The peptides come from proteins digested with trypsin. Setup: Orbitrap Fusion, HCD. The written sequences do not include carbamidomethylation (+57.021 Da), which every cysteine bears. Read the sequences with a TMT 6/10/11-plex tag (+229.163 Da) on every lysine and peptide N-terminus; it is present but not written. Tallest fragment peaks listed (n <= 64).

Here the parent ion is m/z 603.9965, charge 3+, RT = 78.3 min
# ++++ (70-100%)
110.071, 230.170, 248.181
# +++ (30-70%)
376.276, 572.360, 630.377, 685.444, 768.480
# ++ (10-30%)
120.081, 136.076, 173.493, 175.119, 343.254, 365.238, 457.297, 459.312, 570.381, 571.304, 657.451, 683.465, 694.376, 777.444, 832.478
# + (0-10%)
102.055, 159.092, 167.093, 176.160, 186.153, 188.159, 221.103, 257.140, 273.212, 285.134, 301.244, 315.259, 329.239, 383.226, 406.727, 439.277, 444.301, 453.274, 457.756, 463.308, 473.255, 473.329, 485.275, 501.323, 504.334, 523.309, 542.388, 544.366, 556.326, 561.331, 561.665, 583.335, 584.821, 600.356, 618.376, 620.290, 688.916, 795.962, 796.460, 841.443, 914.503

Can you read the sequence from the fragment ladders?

Since the precursor at m/z 603.9965 has charge 3+, its neutral mass is 1808.968 Da.

y ions, from the C-terminus, starting at water plus a proton (19.018):
y1 376.276: +357.258 = K(+229.16)
y2 523.309: +147.033 = M(+15.99)
y4 694.376: +171.067 = a gap, perhaps G + N
y5 841.443: +147.067 = F
From the last y ion to the whole peptide (MH+): 968.53 = an unassigned stretch

b series | from N-terminus | start H+ (1.007):
b1 343.254: +342.247 = L/I with the terminal +229.16
b2 444.301: +101.047 = T
b3 501.323: +57.022 = G
b4 572.360: +71.037 = A
b5 685.444: +113.084 = L/I
b6 832.478: +147.034 = M(+15.99)

Between the cleavages of b 832.478 and y 841.443, by the precursor mass: 137.06 = H

From these steps alone: LTGALM(+15.99)HF[171.067]M(+15.99)K. L = Leu or Ile.

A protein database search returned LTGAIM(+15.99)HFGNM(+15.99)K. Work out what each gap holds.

- GN: calculated 171.064, observed 171.067
Whole peptide: calculated 1808.968 Da, measured 1808.968.

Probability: 99%
Peak annotations: 110.07 [imm H], 120.08 [imm F], 230.17 [intact tag], 315.26 [a1], 343.25 [b1], 376.28 [y1], 444.30 [b2], 459.31 [y2-CH4SO], 473.33 [a3], 485.28 [b7^2], 501.32 [b3], 523.31 [y2], 544.37 [a4], 572.36 [b4], 630.38 [y4-CH4SO], 657.45 [a5], 685.44 [b5], 694.38 [y4], 768.48 [b6-CH4SO], 777.44 [y5-CH4SO], 832.48 [b6], 841.44 [y5], 914.50 [y6-CH4SO]